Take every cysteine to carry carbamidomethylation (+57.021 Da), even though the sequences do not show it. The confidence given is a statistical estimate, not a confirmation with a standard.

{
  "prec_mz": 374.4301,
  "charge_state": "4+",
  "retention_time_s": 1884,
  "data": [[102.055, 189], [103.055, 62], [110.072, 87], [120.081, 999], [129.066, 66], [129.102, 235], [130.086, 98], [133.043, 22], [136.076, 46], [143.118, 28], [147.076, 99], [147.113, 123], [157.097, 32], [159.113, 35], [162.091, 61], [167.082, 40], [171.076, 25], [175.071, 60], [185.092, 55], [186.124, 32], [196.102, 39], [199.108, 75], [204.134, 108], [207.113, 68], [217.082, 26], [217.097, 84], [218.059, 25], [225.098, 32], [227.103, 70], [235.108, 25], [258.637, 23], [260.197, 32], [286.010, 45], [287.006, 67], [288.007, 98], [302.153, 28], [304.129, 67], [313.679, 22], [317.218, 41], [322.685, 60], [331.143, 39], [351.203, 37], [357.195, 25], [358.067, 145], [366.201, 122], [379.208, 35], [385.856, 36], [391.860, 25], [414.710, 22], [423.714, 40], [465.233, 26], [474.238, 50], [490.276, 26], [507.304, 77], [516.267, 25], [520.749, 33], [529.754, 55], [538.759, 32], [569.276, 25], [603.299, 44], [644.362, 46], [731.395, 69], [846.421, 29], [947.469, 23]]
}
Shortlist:
  FSSPETDSHRFGK	99%
Modified residues: none
Calculated mass: 1493.6899 Da
Precursor error: +0.9 ppm
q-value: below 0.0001
Protein: Carnitine O-palmitoyltransferase 1, liver isoform (Cpt1a, P97742)
Residues: 740-752
Measured neutral mass: 1493.691 Da
Assignments:
* 102.06 = imm. E
* 110.07 = imm. H
* 120.08 = imm. F
* 129.10 = y1-H2O
* 130.09 = y1-NH3
* 147.08 = int. SS-CO
* 147.11 = y1
* 157.10 = int. SP-CO
* 167.08 = int. SP-H2O
* 175.07 = int. SS
* 185.09 = int. SP
* 186.12 = y2-H2O
* 199.11 = int. PE-CO
* 204.13 = y2
* 207.11 = a2
* 217.08 = int. TD
* 217.10 = b2-H2O
* 225.10 = int. SH
* 227.10 = int. PE
* 235.11 = b2
* 304.13 = b3-H2O
* 322.69 = y5++
* 351.20 = y3
* 357.20 = y6-H2O++
* 366.20 = y6++
* 391.86 = y10+++
* 414.71 = y7-H2O++
* 423.71 = y7++
* 465.23 = y8-H2O++
* 474.24 = y8++
* 490.28 = y4-NH3
* 507.30 = y4
* 529.75 = y9-H2O++
* 538.76 = y9++
* 644.36 = y5
* 731.40 = y6
* 846.42 = y7
* 947.47 = y8

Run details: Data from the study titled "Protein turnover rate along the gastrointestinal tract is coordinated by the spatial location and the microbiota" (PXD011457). Sampled organism(s): Mus musculus. The study measures protein turnover and expression of intestinal epithelial cell proteins in mice by in vivo stable isotope labelling over time. Five intestinal segments are compared, and germ-free mice are compared with conventionally raised mice. Recorded for this sample: fraction: SAX fraction pH 11. Protease used: trypsin. Fragmentation: HCD.